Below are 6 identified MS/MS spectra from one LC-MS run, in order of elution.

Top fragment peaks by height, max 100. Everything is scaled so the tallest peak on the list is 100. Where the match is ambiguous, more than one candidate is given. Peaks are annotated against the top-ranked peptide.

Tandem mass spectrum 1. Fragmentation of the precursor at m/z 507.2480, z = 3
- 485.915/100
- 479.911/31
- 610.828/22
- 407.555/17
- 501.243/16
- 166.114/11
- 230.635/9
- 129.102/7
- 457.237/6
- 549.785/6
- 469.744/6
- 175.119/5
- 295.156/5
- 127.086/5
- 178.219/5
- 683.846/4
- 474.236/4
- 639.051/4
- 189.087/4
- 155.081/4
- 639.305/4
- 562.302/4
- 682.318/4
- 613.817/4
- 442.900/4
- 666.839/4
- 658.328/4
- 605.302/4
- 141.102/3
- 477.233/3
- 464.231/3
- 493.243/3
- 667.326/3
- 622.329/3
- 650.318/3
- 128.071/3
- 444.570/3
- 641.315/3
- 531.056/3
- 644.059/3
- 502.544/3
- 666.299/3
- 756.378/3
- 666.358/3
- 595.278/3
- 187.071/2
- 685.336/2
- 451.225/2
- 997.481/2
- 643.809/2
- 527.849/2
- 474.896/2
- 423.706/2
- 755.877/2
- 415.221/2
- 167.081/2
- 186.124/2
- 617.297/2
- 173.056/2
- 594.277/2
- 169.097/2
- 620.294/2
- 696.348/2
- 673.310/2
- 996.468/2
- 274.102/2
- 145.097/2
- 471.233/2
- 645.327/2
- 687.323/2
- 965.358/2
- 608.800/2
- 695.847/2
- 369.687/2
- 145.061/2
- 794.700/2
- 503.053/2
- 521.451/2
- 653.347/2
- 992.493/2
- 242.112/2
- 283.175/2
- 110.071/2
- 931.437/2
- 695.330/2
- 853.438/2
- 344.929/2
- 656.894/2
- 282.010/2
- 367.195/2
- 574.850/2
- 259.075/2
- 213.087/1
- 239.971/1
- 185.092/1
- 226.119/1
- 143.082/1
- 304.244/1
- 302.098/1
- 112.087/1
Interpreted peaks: y1 +R = 175.119 | y2^2+ +R = 166.114 | y3^2+ +E = 230.635 | y4^2+ +E = 295.156 | y6^2+ +QE = 423.706 | y9^2+ +QLR = 622.329 | y9^3+ = 415.221 | y10^2+ +M[+15.9949] = 695.847 | y10^3+ = 464.231 | b7 = 931.437 | b10^2+ +EER = 673.310 | y7-17^2+ = 493.243 | y8-17^2+ = 549.785 | y9-17^2+ = 613.817 | b2-64 = 213.087 | b2-18 = 259.075 | b8-64 = 996.468 | prec-64^3+ = 485.915 | prec-18^3+ = 501.243 | immonium R-17 = 112.087 | y10^2+ M+1 = 696.348
Candidate sequences:
- EM[+15.9949]QLRQEEERR: 0.95
Monoisotopic mass: 1518.7209 Da
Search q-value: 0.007
Species: Homo sapiens

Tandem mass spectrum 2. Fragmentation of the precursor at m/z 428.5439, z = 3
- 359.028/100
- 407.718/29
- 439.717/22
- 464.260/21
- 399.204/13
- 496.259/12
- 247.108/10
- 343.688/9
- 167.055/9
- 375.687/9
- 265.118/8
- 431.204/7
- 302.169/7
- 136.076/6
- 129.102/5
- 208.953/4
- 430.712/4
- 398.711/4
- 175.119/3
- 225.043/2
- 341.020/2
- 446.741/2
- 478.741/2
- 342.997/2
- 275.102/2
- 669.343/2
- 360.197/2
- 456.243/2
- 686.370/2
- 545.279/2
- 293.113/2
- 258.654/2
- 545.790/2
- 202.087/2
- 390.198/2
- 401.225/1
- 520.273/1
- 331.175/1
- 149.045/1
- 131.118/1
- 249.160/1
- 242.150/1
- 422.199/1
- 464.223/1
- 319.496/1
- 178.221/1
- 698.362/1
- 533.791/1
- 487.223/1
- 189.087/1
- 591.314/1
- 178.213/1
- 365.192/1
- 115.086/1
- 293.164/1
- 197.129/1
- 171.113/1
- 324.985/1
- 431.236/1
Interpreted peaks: y1 +R = 175.119 | y5^2+ = 258.654 | y6^2+ +S = 302.169 | y7^2+ +M[+15.9949] = 375.687 | y8^2+ +Q = 439.717 | y9^2+ +I = 496.259 | y9^3+ = 331.175 | b2 +EY = 293.113 | y6-18^2+ = 293.164 | y7-64 = 686.370 | y7-64^2+ = 343.688 | y8-64^2+ = 407.718 | y8-18^2+ = 430.712 | y8-17^2+ = 431.204 | y9-64^2+ = 464.260 | b2-18 = 275.102 | a2 = 265.118 | immonium Y = 136.076
Candidate sequences:
- EYIQM[+15.9949]SGRAGR: 0.99
Monoisotopic mass: 1282.6088 Da
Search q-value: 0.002
Species: Homo sapiens

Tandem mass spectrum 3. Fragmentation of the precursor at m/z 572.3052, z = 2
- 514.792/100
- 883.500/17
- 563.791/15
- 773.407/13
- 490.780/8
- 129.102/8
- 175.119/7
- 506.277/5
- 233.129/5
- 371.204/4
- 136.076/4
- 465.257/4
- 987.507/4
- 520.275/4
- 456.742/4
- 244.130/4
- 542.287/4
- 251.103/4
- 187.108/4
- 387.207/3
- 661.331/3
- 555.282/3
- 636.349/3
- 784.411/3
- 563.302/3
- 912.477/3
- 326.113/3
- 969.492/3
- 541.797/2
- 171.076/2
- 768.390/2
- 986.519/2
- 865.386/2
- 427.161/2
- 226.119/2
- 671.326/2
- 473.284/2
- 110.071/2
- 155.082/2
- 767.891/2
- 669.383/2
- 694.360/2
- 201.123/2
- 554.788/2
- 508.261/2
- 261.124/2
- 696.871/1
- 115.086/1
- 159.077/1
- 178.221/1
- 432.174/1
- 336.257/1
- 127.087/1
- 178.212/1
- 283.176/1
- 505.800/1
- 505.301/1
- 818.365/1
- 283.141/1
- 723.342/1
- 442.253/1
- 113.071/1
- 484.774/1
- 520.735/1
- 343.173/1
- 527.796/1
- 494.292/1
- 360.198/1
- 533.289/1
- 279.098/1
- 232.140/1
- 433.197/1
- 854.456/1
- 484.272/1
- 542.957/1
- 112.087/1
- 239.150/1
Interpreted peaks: y1 +R = 175.119 | y2 +G = 232.140 | y3 +Q = 360.198 | y4 +L = 473.284 | y5 +Y = 636.349 | y6 +H = 773.407 | y6^2+ = 387.207 | y7^2+ +R = 465.257 | y8^2+ +V = 514.792 | b3 +DVR = 371.204 | b4 +H = 508.261 | b5 +Y = 671.326 | b6 +L = 784.411 | b7 +Q = 912.477 | b7^2+ = 456.742 | b8 +G = 969.492 | y3-17 = 343.173 | y8-17^2+ = 506.277 | a2 = 187.108 | prec-18^2+ = 563.302 | prec-17^2+ = 563.791 | immonium H = 110.071 | immonium R-17 = 112.087 | immonium Y = 136.076
Candidate sequences:
- DVRHYLQGR: 0.99
Monoisotopic mass: 1142.5945 Da
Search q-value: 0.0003
Species: Homo sapiens

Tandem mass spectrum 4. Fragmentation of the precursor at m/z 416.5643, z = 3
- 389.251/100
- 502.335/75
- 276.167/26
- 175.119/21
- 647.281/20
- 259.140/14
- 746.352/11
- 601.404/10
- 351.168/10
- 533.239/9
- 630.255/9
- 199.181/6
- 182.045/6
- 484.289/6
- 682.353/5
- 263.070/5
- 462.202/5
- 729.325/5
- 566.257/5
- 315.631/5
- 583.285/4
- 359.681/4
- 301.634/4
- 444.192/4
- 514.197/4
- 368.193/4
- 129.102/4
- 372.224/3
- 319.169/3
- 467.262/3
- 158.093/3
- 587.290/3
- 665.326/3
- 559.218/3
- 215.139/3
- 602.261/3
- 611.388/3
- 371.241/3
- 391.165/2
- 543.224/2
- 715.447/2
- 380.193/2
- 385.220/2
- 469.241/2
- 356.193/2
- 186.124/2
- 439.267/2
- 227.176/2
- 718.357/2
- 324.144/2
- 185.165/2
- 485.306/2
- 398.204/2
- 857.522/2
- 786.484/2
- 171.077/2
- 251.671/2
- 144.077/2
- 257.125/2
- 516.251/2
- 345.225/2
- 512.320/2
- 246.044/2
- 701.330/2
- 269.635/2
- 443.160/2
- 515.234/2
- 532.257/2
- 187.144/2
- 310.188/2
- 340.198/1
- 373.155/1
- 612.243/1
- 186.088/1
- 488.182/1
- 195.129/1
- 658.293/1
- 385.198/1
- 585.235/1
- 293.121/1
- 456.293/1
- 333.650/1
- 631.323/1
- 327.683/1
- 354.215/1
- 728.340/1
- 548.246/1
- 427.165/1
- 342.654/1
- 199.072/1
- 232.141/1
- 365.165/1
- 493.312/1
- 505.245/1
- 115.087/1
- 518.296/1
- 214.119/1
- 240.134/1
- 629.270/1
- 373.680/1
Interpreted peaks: y1 +R = 175.119 | y2 +T = 276.167 | y3 +I = 389.251 | y3^2+ = 195.129 | y4 +L = 502.335 | y4^2+ = 251.671 | y5 +V = 601.404 | y6 +N = 715.447 | y7 +A = 786.484 | y8 +A = 857.522 | y9^2+ +K = 493.312 | b2 +DM[+15.9949] = 263.070 | b3 +K = 391.165 | b4 +A = 462.202 | b5 +A = 533.239 | b6 +N = 647.281 | b6^2+ = 324.144 | b7 +V = 746.352 | b7^2+ = 373.680 | y1-17 = 158.093 | y2-17 = 259.140 | y3-18 = 371.241 | y3-17 = 372.224 | y3-18^2+ = 186.124 | y4-17 = 485.306 | b2-64 = 199.072 | b3-18 = 373.155 | b4-64 = 398.204 | b4-18 = 444.192 | b5-64 = 469.241 | b5-18 = 515.234 | b6-64 = 583.285 | b6-18 = 629.270 | b6-17 = 630.255 | b6-17^2+ = 315.631 | b7-64 = 682.353 | b7-18 = 728.340 | b7-17 = 729.325 | b7-17^2+ = 365.165 | a5 = 505.245 | a7 = 718.357 | AN internal = 186.088 | IT-28 internal = 187.144 | LI-28 internal = 199.181 | NV internal = 214.119 | IT internal = 215.139 | LI internal = 227.176 | AAN internal = 257.125 | AANV internal = 356.193 | KAAN internal = 385.220
Candidate sequences:
- DM[+15.9949]KAANVLITR: 0.99
Monoisotopic mass: 1246.6704 Da
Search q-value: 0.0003
Species: Homo sapiens

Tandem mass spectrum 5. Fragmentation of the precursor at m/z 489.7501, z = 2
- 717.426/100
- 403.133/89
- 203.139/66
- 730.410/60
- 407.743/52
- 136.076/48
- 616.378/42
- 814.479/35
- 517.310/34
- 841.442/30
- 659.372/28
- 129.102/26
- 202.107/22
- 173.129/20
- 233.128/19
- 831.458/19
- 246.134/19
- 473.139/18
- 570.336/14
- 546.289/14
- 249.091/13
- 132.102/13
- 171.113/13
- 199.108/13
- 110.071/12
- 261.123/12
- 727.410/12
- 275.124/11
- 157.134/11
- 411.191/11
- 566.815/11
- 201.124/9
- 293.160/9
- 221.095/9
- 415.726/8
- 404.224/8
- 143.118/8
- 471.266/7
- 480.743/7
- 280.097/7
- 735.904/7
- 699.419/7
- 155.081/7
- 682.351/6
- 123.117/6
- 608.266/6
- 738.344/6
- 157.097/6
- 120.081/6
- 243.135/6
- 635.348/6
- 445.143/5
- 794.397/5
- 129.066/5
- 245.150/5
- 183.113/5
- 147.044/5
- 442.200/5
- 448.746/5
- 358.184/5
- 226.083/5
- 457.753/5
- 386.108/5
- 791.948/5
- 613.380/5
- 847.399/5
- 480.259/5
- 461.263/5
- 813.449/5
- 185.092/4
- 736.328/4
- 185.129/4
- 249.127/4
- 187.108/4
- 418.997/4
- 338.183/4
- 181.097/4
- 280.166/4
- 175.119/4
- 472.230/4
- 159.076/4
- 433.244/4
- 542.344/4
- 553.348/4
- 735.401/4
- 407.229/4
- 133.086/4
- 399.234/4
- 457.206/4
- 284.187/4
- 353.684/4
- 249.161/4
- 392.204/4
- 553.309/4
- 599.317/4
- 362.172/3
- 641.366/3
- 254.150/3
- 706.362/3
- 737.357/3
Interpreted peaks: y1 +L = 132.102 | y4 +REE = 546.289 | y5 +L = 659.372 | y6 +A = 730.410 | y7 +T = 831.458 | b2 +M[+15.9949]T = 249.091 | b7 = 847.399 | y2-18 = 243.135 | y5-18 = 641.366 | y7-18 = 813.449 | y7-18^2+ = 407.229 | b2-64 = 185.092 | a2 = 221.095 | prec-64^2+ = 457.753 | prec-18^2+ = 480.743
Candidate sequences:
- M[+15.9949]TALREEL: 0.90
Monoisotopic mass: 977.4852 Da
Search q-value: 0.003
Species: Homo sapiens

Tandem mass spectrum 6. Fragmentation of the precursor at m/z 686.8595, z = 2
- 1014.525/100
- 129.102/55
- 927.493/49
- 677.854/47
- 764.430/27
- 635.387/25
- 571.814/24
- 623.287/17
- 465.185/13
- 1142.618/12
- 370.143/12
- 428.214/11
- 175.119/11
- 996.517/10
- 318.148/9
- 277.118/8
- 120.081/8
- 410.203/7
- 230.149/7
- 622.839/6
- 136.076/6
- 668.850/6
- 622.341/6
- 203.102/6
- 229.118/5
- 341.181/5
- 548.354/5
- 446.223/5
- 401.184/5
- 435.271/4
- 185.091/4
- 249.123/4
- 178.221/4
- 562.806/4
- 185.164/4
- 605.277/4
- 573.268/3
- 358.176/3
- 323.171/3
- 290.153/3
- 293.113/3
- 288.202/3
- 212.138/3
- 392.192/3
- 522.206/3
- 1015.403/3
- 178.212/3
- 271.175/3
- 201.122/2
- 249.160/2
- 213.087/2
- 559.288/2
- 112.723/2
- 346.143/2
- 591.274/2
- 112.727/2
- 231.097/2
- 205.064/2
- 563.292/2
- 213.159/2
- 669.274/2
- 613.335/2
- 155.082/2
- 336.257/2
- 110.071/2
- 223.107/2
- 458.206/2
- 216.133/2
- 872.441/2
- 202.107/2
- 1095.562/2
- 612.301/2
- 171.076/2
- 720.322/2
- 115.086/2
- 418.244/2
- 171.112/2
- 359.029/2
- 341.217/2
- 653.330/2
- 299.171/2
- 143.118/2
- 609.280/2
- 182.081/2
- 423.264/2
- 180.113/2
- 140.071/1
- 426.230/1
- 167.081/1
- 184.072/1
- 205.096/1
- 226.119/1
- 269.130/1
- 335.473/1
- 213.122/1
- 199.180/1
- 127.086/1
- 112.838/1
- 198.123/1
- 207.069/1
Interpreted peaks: y1 +R = 175.119 | y2 +I = 288.202 | y3 +F = 435.271 | y4 +L = 548.354 | y5 +S = 635.387 | y6 +E = 764.430 | y7 +Y = 927.493 | y8 +S = 1014.525 | y9 +K = 1142.618 | y9^2+ = 571.814 | y10^2+ +T = 622.341 | b2 +ET = 231.097 | b4 +KS = 446.223 | y2-17 = 271.175 | y3-17 = 418.244 | y8-18 = 996.517 | y9-18^2+ = 562.806 | y10-18^2+ = 613.335 | b2-18 = 213.087 | b3-18 = 341.181 | b4-18 = 428.214 | b5-18 = 591.274 | b6-18 = 720.322 | a2 = 203.102 | prec-18^2+ = 677.854 | KS-18 internal = 198.123 | SL internal = 201.122 | TK-18 internal = 212.138 | KS internal = 216.133 | TK internal = 230.149 | YE internal = 293.113 | immonium F = 120.081 | immonium Y = 136.076 | y10^2+ M+1 = 622.839
Candidate sequences:
- ETKSYESLFIR: 0.99
Monoisotopic mass: 1371.7034 Da
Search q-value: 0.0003
Species: Homo sapiens

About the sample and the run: The sample comes from Homo sapiens. Conditions of this sample: extract: HLA-I bound peptides (immunoprecipitation). The samples were not digested with a protease. Instrument: Orbitrap Fusion Lumos; fragmentation: HCD.